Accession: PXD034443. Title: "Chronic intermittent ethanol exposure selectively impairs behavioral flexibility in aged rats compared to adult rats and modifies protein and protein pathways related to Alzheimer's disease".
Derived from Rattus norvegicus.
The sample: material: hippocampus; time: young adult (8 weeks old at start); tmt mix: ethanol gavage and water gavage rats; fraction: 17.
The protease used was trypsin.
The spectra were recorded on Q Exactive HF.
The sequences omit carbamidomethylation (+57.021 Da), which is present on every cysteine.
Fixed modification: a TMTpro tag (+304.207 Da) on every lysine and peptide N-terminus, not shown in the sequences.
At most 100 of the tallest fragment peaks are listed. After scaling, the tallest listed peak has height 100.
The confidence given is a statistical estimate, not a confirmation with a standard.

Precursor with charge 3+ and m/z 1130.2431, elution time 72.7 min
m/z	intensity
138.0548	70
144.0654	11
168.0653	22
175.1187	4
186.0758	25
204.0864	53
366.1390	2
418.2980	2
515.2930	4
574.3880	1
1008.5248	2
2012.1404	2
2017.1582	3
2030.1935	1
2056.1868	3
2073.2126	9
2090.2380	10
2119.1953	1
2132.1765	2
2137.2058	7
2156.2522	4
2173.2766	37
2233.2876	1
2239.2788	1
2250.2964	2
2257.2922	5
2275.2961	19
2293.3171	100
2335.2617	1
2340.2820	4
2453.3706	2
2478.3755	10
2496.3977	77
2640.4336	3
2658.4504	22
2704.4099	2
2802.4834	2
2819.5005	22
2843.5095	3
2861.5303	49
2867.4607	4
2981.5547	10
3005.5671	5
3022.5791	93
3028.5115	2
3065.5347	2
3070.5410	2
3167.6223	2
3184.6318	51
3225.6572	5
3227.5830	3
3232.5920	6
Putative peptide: LGVTN[+1298.4760]ASLVLFRPGSVR
P(correct): 90%
Modified residues: an N-glycan of composition HexNAc4Hex3 on N5; Formula: C138[13C]7H243N29[15N]2O60; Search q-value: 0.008; Organism: Rattus norvegicus
Ions assigned:
- 138.0548: HexNAc fragment oxonium
- 144.0654: HexNAc fragment oxonium
- 168.0653: HexNAc-2H2O oxonium
- 175.1187: y1
- 186.0758: HexNAc-H2O oxonium
- 204.0864: HexNAc oxonium
- 366.1390: HexHexNAc oxonium
- 418.2980: b1
- 515.2930: y5
- 574.3880: b3
- 2090.2380: Y0
- 2293.3171: Y1
- 2496.3977: Y2
- 2658.4504: Y3